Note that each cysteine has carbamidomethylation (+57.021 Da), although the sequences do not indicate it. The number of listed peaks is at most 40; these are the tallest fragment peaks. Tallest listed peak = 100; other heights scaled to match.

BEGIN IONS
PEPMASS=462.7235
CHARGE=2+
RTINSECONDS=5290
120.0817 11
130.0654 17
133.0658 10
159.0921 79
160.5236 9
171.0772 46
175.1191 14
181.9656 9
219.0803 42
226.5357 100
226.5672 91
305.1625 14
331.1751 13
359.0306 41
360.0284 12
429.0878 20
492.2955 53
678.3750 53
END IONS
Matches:
1) DMWGIFR	probable, 95%
Chemical formula: C43H61N11O10S; Calculated mass: 923.4324 Da; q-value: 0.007; Measured neutral mass: 923.432 Da; Order taken from the database: D1-M2, G4-F6
Matched peaks: 120.0817 imm. F; 159.0921 imm. W; 175.1191 y1; 219.0803 a2; 305.1625 y2-NH3; 331.1751 y5-NH3²⁺; 492.2955 y4; 678.3750 y5

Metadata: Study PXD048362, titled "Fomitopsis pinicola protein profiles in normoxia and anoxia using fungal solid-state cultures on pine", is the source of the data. The sample was sourced from Fomitopsis pinicola. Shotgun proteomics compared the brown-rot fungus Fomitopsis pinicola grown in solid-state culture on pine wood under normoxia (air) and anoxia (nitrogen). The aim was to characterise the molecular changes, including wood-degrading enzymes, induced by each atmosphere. Digestion of the proteins employed trypsin. Which instrument? Orbitrap Exploris 480.